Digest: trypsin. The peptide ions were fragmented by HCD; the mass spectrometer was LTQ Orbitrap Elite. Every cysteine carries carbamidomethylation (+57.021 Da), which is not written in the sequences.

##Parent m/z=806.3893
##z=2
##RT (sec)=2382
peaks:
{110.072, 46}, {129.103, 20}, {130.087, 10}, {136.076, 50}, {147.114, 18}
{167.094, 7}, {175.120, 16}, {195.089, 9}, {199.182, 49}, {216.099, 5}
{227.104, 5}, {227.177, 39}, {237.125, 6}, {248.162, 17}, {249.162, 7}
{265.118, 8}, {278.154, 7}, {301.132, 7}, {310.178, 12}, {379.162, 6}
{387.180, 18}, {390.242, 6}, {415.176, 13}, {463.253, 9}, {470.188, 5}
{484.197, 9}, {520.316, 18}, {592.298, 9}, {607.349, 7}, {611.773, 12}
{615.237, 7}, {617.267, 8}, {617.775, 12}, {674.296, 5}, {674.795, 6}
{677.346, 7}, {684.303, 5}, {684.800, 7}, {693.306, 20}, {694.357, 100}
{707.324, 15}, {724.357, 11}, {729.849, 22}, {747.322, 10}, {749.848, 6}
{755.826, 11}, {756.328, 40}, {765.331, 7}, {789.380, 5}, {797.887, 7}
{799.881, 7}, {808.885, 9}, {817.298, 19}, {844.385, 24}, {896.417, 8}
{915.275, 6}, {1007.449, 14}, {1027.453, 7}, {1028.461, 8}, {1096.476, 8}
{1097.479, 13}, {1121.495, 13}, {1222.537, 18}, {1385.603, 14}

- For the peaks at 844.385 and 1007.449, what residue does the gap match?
  The difference is 163.064, which corresponds to tyrosine (Y), residue mass 163.063.

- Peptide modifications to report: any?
  Nope.

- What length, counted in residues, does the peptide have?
  13 residues in total.

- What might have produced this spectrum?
  LLYTNYHDESQTK
Match probability: 0.99

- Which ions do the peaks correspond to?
  110.072 -> immonium H | 129.103 -> y1-H2O | 130.087 -> y1-NH3 | 136.076 -> immonium Y | 147.114 -> y1 | 199.182 -> a2 | 216.099 -> int(TN) | 227.177 -> b2 | 237.125 -> int(YT-CO) | 248.162 -> y2 | 265.118 -> int(YT) | 301.132 -> int(YH) | 379.162 -> int(YTN) | 390.242 -> b3 | 415.176 -> int(NYH) | 463.253 -> y4 | 592.298 -> y5 | 611.773 -> y10 2+ | 674.296 -> b11-NH3 2+ | 674.795 -> b11-NH3 2+ iso1 | 684.303 -> y11-H2O 2+ | 684.800 -> y11-H2O 2+ iso1 | 693.306 -> y11 2+ | 707.324 -> y6 | 749.848 -> y12 2+ | 844.385 -> y7 | 1007.449 -> y8 | 1121.495 -> y9 | 1222.537 -> y10 | 1385.603 -> y11

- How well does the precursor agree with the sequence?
  From the calculated m/z, 806.3861, an error of +4.0 ppm follows.

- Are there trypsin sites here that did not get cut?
  Count: 0.